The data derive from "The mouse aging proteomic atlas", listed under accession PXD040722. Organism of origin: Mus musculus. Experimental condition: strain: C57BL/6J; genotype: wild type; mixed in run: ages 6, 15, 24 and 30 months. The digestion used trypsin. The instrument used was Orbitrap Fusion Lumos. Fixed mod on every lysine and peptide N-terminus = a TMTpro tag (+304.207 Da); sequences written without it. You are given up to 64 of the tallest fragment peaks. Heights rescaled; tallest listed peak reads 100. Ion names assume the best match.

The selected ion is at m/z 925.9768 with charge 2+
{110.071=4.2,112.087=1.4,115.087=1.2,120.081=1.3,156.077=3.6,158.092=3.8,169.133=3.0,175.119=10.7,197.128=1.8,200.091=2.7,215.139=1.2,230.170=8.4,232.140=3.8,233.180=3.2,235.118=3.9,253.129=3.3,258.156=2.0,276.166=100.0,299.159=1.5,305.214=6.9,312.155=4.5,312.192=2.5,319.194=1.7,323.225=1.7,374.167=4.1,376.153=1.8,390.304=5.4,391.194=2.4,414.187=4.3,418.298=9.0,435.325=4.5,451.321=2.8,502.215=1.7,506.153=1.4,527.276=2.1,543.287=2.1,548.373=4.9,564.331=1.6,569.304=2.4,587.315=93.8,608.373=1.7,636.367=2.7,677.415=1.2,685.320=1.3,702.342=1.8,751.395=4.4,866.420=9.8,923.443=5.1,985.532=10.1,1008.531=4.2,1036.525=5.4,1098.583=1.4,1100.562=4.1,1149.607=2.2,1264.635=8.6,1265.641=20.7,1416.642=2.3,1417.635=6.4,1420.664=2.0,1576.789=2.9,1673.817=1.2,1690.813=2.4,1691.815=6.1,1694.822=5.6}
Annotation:
- y1, 175.119
- y2, 276.166
- y3, 391.194
- y5, 587.315
- y6, 702.342
- y9, 985.532
- y10, 1100.562
- b1, 418.298
- b2, 636.367
- b3, 751.395
- b4, 866.420
- b5, 923.443
- b6, 1036.525
- b7, 1149.607
- b8, 1264.635
- y1-NH3, 158.092
- y2-H2O, 258.156
- y3-NH3, 374.167
- y5-H2O, 569.304
- y6-NH3, 685.320
- a1, 390.304
- a2, 608.373
- a6, 1008.531
- int. PV-CO, 169.133
- int. PV, 197.128
- int. DPV, 312.155
- int. W[Dioxidation]DDG, 506.153
- immonium R-NH3, 112.087
- intact tag, 305.214
Best hit: LW[Dioxidation]DDGIIDPVDTR
P(correct): 0.90
Next best: none found
Modifications: dioxidation on W2
Chemical formula: C75[13C]7H128N18[15N]2O28
Calculated monoisotopic mass: 1849.9382 Da
Precursor mass error: +0.4 ppm
Intensity explained: 72%
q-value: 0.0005
From protein: Methylcrotonoyl-CoA carboxylase beta chain, mitochondrial (Mccc2, Q3ULD5)
Residues: 526-538
Protein's organism: Mus musculus
Residues the ladder does not order: P9-V10